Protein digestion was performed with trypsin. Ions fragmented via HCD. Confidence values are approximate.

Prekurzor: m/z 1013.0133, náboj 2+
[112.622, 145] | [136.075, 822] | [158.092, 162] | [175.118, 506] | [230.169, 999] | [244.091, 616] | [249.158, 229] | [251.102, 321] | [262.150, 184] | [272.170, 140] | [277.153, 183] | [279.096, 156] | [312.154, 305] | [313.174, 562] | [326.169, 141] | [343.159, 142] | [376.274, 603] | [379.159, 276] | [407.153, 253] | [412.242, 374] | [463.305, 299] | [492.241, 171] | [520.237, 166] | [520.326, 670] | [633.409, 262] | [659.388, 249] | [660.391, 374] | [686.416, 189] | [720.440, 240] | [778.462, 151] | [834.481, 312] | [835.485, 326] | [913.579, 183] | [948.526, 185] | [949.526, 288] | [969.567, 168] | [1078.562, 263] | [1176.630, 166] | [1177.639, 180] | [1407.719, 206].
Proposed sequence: GADYLVTEVENGGSLGSK(tmt) - 0.99
PTMs: a TMT 6/10/11-plex tag on K18; Chemical formula: C84[13C]4H142N21[15N]O32; Calculated monoisotopic mass: 2024.0265 Da; Intensity explained: 55%; Precursor neutral mass: 2024.012 Da
Peaks accounted for: 376.27 is y1 | 463.31 is y2 | 520.33 is y3 | 633.41 is y4 | 720.44 is y5 | 834.48 is y7 | 948.53 is y8 | 1176.63 is y10 | 244.09 is b3 | 407.15 is b4 | 520.24 is b5 | 379.16 is a4 | 492.24 is a5 | 343.16 is int(VEN) | 136.08 is imm(Y) | 230.17 is intact tag | 835.49 is y7 isotope | 1177.64 is y10 isotope